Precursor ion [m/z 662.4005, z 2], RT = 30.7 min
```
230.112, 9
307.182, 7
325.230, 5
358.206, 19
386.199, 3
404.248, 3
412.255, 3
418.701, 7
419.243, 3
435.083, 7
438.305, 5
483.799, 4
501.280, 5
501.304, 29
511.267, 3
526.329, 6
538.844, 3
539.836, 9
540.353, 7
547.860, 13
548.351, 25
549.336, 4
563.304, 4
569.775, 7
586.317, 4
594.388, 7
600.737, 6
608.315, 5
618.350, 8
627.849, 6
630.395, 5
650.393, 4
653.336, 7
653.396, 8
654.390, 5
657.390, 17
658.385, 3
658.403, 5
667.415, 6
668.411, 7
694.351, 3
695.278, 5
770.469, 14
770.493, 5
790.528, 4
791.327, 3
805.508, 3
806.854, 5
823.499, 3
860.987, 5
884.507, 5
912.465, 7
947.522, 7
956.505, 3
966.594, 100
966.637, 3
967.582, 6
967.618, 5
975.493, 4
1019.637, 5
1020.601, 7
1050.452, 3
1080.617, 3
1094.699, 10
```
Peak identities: 404.248 [y4], 501.304 [y5], 657.390 [y7], 770.469 [y8], 966.594 [y10], 483.799 [y10^2+], 1094.699 [y11], 547.860 [y11^2+], 230.112 [b2], 358.206 [b3], 667.415 [b6], 823.499 [b8], 412.255 [b8^2+], 1019.637 [b10], 538.844 [y11-H2O^2+], 650.393 [b6-NH3], 805.508 [b8-H2O], 653.396 [prec-H2O^2+], 438.305 [int(KPVI)]
Candidate: TQKPVIGVPVSAK (very strong)
Molecular formula: C60H106N16O17 | Monoisotopic mass: 1322.7922 Da | Precursor mass error: -4.3 ppm | Explained intensity: 51% | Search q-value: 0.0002 | Protein match: N5-carboxyaminoimidazole ribonucleotide mutase (purE, A0ABY6HVJ9) | Location: 75-87 | Protein's organism: Candidatus Lokiarchaeum | Order not fixed by the main ion series: T1-Q2, P4-V5, G7-V8, S11-K13

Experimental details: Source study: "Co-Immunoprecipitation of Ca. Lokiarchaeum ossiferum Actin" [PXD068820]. Species sampled: Candidatus Lokiarchaeum ossiferum. Experimental condition: material: formaldehyde-crosslinked cell lysate; treatment: IgG beads (control); extract: immunoprecipitation, on-bead digest. Peptides were generated by digestion with trypsin. Instrument | timsTOF HT.